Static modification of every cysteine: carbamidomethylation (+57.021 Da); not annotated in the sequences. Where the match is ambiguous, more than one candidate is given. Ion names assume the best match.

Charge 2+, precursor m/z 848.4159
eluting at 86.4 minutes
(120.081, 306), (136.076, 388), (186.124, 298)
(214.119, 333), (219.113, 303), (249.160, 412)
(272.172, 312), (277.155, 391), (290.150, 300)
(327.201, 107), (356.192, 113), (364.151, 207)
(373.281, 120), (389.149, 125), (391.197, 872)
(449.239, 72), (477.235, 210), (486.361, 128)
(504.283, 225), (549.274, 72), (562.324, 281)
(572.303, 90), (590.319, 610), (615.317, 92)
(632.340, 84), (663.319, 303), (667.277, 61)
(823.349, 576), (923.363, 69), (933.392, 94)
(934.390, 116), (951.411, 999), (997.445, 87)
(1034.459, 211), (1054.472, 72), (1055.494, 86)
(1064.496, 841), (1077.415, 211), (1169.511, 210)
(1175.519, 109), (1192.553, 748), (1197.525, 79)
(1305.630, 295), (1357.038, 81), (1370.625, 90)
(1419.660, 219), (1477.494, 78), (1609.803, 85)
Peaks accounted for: y(2) = 272.172, y(4) = 549.274, y(6) = 663.319, y(7) = 823.349, y(8) = 951.411, y(9) = 1064.496, y(10) = 1192.553, y(11) = 1305.630, y(12) = 1419.660, b(2) = 277.155, b(3) = 391.197, b(4) = 504.283, b(5) = 632.340, y(8)-NH3 = 934.390, y(10)-NH3 = 1175.519, b(5)-NH3 = 615.317, a(2) = 249.160, internal NLQ = 356.192, imm(Y) = 136.076
Likeliest peptide: IYNLQIQCGGNYPR
Est. probability: 99%
Modifications: only the fixed ones
Molecular formula: C74H114N22O22S
Share of listed intensity explained: 59%
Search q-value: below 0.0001
From protein: Ubiquitin-conjugating enzyme E2 variant 1 (uev-1, O45495)
Protein positions: 57-70
Observed mass: 1694.817 Da
Residues the ladder does not order: I1-Y2, N11-Y12, P13-R14

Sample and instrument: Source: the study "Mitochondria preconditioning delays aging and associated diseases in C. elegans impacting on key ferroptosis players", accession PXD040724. Taxonomy: Caenorhabditis elegans. About 4000 worms per sample lysed with a TissueLyser II, in-solution tryptic digestion, micro-SPE clean-up, LC-MS/MS on a Q Exactive. Proteins were subjected to digestion with trypsin. What were the spectra measured on? Q Exactive.